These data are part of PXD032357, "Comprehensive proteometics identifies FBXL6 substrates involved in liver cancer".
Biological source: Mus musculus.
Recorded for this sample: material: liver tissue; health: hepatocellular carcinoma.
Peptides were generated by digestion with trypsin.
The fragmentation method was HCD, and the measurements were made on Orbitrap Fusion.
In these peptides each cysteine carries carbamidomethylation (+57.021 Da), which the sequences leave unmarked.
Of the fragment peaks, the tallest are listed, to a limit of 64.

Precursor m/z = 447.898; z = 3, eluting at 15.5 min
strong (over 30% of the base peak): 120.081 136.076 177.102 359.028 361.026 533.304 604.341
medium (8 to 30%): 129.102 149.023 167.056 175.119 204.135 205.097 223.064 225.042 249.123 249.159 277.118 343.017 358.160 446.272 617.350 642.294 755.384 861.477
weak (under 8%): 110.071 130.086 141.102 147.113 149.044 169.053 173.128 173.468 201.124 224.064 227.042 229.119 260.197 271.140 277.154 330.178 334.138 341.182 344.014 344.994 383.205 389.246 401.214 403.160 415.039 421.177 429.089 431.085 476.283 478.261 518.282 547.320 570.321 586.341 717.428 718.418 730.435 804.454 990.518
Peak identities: 147.113 = y1 | 204.135 = y2 | 446.272 = y3 | 533.304 = y4 | 604.341 = y5 | 717.428 = y6 | 804.454 = y7 | 861.477 = y8 | 990.518 = y9 | 205.097 = b2 | 129.102 = y1-H2O | 130.086 = y1-NH3 | 177.102 = a2 | 334.138 = int(FEG) | 383.205 = int(ASK[GG]-H2O) | 401.214 = int(ASK[GG]) | 120.081 = imm. F
Top hit: GFFEGSIASK[GG]GK 99%
Molecular formula: C60H92N16O19
Monoisotopic mass: 1340.6725 Da
Backbone bonds with an ion: 10 of 11
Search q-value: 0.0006
Organism: Mus musculus
Precursor neutral mass: 1340.672 Da
Stretches of unproven order: G1-F2